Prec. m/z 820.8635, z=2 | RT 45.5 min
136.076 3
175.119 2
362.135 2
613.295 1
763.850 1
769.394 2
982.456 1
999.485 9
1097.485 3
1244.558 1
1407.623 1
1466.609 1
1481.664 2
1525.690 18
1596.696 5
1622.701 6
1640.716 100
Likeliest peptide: DTYFDTERSSTYR (probable)
Molecular formula: C70H101N19O27 | Calculated monoisotopic mass: 1639.7114 Da | Precursor error: +0.6 ppm | Bond coverage: 5 of 12 | Protein's organism: Homo sapiens | Stretches of unproven order: T2-D5, T6-E7, S9-Y12
Fragment annotation: immonium Y (136.076) | y1 (175.119) | b3-H2O (362.135) | y5 (613.295) | y6 (769.394) | y8-NH3 (982.456) | y8 (999.485) | y9-NH3 (1097.485) | y10-NH3 (1244.558) | y11-NH3 (1407.623) | b12 (1466.609) | y12 (1525.690) | p (1640.716)

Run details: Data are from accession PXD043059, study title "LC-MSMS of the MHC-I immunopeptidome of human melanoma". Sample origin: Homo sapiens. Experimental condition: extract: MHC class I immunoprecipitated peptides. The peptides under study were measured in the absence of a protease digestion step. For these measurements the instrument was orbitrap.